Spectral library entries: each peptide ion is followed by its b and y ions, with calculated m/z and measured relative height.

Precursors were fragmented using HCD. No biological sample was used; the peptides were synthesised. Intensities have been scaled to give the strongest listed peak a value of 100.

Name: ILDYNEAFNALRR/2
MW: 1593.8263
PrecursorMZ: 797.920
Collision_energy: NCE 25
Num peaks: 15
175.119 17 y1
227.175 5 b2
342.202 4 b3
424.248 3 y7(2+)
488.770 2 y8(2+)
545.791 2 y9(2+)
619.309 2 b5
627.323 100 y10(2+)
629.384 2 y5
684.836 12 y11(2+)
741.378 4 y12(2+)
748.351 3 b6
847.490 6 y7
1090.575 2 y9
1420.722 8 b12

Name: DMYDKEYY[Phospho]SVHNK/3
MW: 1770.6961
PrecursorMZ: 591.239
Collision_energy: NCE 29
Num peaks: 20
147.113 4 y1
247.075 19 b2
261.156 16 y2
292.661 3 y5(2+)
398.215 16 y3
414.176 2 y6(2+)
495.708 4 y7(2+)
497.283 3 y4
560.229 3 y8(2+)
584.315 14 y5
624.276 29 y9(2+)
681.790 37 y10(2+)
763.322 100 y11(2+)
782.303 6 b6
827.345 15 y6
828.842 2 y12(2+)
945.366 6 b7
990.408 17 y7
1119.451 9 y8
1247.546 2 y9

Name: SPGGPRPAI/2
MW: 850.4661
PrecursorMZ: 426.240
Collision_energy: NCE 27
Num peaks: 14
132.102 3 y1
185.092 15 b2
242.114 5 b3
277.176 2 y5(2+)
299.135 5 b4
300.192 4 y3
360.693 3 b8(2+)
382.724 100 y8(2+)
552.289 3 b6
553.346 15 y5
610.367 17 y6
667.389 78 y7
720.379 4 b8
764.441 4 y8

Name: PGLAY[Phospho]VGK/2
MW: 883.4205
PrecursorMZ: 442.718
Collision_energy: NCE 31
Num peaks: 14
147.113 12 y1
155.081 59 b2
204.134 29 y2
268.166 20 b3
303.203 29 y3
339.203 9 b4
365.680 2 y6(2+)
546.232 26 y4
582.232 24 b5
617.269 55 y5
681.301 5 b6
730.354 32 y6
738.322 2 b7
787.375 100 y7

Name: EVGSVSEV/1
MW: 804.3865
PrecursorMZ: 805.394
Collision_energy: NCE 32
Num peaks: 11
118.086 2 y1
229.118 100 b2
247.129 14 y2
286.140 25 b3
334.161 41 y3
373.172 84 b4
433.229 9 y4
472.240 18 b5
559.272 16 b6
577.283 5 y6
688.315 7 b7

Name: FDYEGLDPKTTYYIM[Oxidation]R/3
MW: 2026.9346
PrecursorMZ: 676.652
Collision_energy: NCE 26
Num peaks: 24
175.119 3 y1
263.103 46 b2
299.655 1 y4(2+)
322.154 1 y2
381.186 1 y5(2+)
426.166 11 b3
435.238 4 y3
546.281 5 y8(2+)
555.209 10 b4
594.808 100 y9(2+)
598.302 10 y4
612.230 1 b5
652.321 8 y10(2+)
708.863 6 y11(2+)
725.314 2 b6
737.374 70 y12(2+)
761.365 7 y5
801.895 48 y13(2+)
840.341 10 b7
862.413 7 y6
883.427 96 y14(2+)
940.940 46 y15(2+)
963.460 18 y7
1188.608 12 y9

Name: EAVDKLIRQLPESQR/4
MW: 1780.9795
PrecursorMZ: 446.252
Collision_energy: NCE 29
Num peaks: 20
175.119 14 y1
195.608 5 y3(2+)
201.087 3 b2
300.155 7 b3
303.178 16 y2
308.656 25 y5(2+)
390.210 100 y3
456.609 2 y11(3+)
494.951 5 y12(3+)
507.278 4 y8(2+)
519.252 34 y4
527.306 3 b9(2+)
527.974 7 y13(3+)
551.653 7 y14(3+)
563.820 7 y9(2+)
583.848 4 b10(2+)
616.305 20 y5
620.362 6 y10(2+)
684.410 2 y11(2+)
741.923 3 y12(2+)

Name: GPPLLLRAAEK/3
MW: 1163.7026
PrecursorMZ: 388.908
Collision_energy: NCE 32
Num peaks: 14
147.113 20 y1
155.081 41 b2
252.134 2 b3
276.155 4 y2
344.211 1 y6(2+)
347.193 2 y3
400.753 6 y7(2+)
418.230 4 y4
457.295 16 y8(2+)
505.821 72 y9(2+)
574.331 10 y5
687.415 35 y6
800.499 100 y7
913.583 57 y8

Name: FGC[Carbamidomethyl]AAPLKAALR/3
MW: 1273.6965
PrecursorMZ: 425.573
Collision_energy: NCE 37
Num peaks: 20
175.119 25 y1
205.097 11 b2
279.690 4 y5(2+)
288.203 6 y2
336.232 4 y6(2+)
359.240 14 y3
365.128 6 b3
384.758 38 y7(2+)
420.277 11 y8(2+)
430.277 55 y4
436.165 2 b4
455.795 2 y9(2+)
507.202 2 b5
535.811 3 y10(2+)
558.372 55 y5
564.321 3 y11(2+)
671.456 27 y6
768.509 100 y7
839.546 20 y8
910.583 17 y9

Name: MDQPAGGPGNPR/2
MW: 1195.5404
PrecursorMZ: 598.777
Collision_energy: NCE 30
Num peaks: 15
175.119 1 y1
247.075 9 b2
272.172 12 y2
363.188 2 y8(2+)
375.133 17 b3
411.714 30 y9(2+)
443.236 1 y4
540.289 13 y5
543.223 1 b5
597.310 8 y6
654.332 27 y7
725.369 16 y8
822.422 100 y9
950.480 1 y10
1065.507 3 y11